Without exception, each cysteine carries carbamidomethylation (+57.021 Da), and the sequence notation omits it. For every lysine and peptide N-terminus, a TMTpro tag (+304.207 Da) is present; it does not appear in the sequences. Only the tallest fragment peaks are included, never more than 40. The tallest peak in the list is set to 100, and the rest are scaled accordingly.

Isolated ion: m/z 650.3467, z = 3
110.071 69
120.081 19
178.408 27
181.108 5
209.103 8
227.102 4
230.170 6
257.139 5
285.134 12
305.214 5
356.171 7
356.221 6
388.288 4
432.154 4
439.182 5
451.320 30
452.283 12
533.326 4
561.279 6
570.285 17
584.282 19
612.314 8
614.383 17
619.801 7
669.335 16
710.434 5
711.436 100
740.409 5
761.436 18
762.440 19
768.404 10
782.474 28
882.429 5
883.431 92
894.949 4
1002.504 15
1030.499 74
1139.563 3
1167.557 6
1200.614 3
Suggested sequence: FCGVDFHAPYK
Confidence: secure, 99%
Mods: only the fixed ones
Molecular formula: C79[13C]14H135N17[15N]4O22S
Calculated monoisotopic mass: 1948.0162 Da
Precursor error: +1.0 ppm
Bonds covered: 10 of 10
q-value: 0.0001
Source protein: tRNA pseudouridine synthase Pus10 (PUS10, Q3MIT2)
Protein positions: 28-38
Organism: Homo sapiens
Interpreted peaks:
110.071 69 imm H
120.081 19 imm F
178.408 27 n/a
181.108 5 internal HA-CO
209.103 8 internal HA
227.102 4 n/a
230.170 6 n/a
257.139 5 internal FH-CO
285.134 12 internal FH
305.214 5 whole tag
356.171 7 internal FHA
356.221 6 y3^2
388.288 4 n/a
432.154 4 internal CGVD
439.182 5 n/a
451.320 30 y1
452.283 12 b1
533.326 4 n/a
561.279 6 n/a
570.285 17 n/a
584.282 19 b7^2
612.314 8 b2
614.383 17 y2
619.801 7 b8^2
669.335 16 b3
710.434 5 n/a
711.436 100 y3
740.409 5 a4
761.436 18 n/a
762.440 19 n/a
768.404 10 b4
782.474 28 y4
882.429 5 n/a
883.431 92 b5
894.949 4 n/a
1002.504 15 a6
1030.499 74 b6
1139.563 3 a7
1167.557 6 b7
1200.614 3 n/a

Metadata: Sample species: Homo sapiens. Cleaved with trypsin. The instrument in this experiment was Orbitrap Fusion Lumos; ions were fragmented by HCD.